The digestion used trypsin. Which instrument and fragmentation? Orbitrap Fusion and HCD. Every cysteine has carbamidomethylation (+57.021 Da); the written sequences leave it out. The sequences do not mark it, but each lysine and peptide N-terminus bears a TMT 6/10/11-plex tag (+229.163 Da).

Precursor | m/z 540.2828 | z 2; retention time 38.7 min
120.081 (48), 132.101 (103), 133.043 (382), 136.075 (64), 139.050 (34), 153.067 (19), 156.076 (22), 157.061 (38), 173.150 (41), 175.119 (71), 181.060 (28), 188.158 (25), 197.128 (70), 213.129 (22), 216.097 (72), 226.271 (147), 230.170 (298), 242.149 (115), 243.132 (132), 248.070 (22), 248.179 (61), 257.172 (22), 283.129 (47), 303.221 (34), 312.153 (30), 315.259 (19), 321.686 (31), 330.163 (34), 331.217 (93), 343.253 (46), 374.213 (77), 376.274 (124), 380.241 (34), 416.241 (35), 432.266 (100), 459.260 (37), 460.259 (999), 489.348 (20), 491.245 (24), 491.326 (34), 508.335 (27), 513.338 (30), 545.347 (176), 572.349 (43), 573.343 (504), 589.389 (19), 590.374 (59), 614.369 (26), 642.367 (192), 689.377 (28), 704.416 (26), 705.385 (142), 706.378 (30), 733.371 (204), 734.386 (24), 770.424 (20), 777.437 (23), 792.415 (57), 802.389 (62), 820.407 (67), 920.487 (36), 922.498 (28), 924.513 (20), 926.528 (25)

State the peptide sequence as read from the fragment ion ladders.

Precursor m/z 540.2828 at 2+ works out to 1078.551 Da neutral mass.

In the b series, reading runs from the N-terminus and begins at a proton (1.007):
b1 331.217: +330.210 = T with the terminal +229.16
b2 460.259: +129.042 = E
b3 573.343: +113.084 = L/I
b4 733.371: +160.028 = C(+57.02)
b5 820.407: +87.036 = S
What remains between the final b ion and the whole peptide (MH+, less water)? 241.14 = a gap that could be L/I + Q

Sequence with mass gaps: TELCS(241.14 Da). Each L may be isoleucine.

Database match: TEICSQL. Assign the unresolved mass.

- QL: calculated 241.143, observed 241.14
The whole peptide comes to 1078.553 Da, against 1078.551 measured.

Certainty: 95%
Labelled peaks: y1+ (132.10) | immonium C(cam) (133.04) | int(SQ) (216.10) | tag ion (230.17) | y2-H2O+ (242.15) | y2-NH3+ (243.13) | int(CS) (248.07) | a1+ (303.22) | y3-NH3+ (330.16) | b1+ (331.22) | a2+ (432.27) | b2+ (460.26) | a3+ (545.35) | b3+ (573.34) | b4+ (733.37) | a5+ (792.42) | b5-H2O+ (802.39) | b5+ (820.41)